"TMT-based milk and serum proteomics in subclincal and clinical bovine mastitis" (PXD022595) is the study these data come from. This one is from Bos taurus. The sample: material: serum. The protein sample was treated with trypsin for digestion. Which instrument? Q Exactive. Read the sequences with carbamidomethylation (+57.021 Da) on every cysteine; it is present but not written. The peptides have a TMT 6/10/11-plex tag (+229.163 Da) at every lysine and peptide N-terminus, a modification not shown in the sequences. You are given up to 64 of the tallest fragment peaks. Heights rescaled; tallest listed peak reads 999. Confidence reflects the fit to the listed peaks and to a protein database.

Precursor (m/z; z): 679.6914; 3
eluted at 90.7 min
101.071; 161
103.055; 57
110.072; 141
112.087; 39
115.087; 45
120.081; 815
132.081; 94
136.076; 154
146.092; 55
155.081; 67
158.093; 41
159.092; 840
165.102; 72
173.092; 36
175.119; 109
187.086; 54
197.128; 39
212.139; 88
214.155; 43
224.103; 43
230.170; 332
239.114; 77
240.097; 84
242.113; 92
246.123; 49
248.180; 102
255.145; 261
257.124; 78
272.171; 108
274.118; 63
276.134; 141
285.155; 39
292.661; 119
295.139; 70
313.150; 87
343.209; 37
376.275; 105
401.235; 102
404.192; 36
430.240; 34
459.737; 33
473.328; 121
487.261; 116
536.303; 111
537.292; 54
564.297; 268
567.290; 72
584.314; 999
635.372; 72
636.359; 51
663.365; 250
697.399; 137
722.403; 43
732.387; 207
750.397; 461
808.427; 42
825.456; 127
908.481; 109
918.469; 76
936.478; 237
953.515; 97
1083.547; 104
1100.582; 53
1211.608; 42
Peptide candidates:
1. NGYVSWYQLIPGSAPR (confidence 75%)
2. NGYVSWYLQIPGSAPR (confidence 15%)
Measured neutral mass: 2036.052 Da
Assignments under the best match: y1 (175.119) | y2 (272.171) | y3 (343.209) | y4 (430.240) | y5 (487.261) | y6 (584.314) | y6 2+ (292.661) | y7 (697.399) | b2 (401.235) | b3 (564.297) | b4 (663.365) | b5 (750.397) | b6 (936.478) | y1-NH3 (158.093) | y2-NH3 (255.145) | y6-NH3 (567.290) | b5-H2O (732.387) | b6-H2O (918.469) | a3 (536.303) | a4 (635.372) | a5 (722.403) | a6 (908.481) | internal-PG (155.081) | internal-PGS-H2O (224.103) | internal-PGS (242.113) | internal-SW-CO (246.123) | internal-SW (274.118) | internal-PGSA (313.150) | imm(Q) (101.071) | imm(R-NH3) (112.087) | imm(Y) (136.076) | imm(W) (159.092) | cleaved tag (230.170)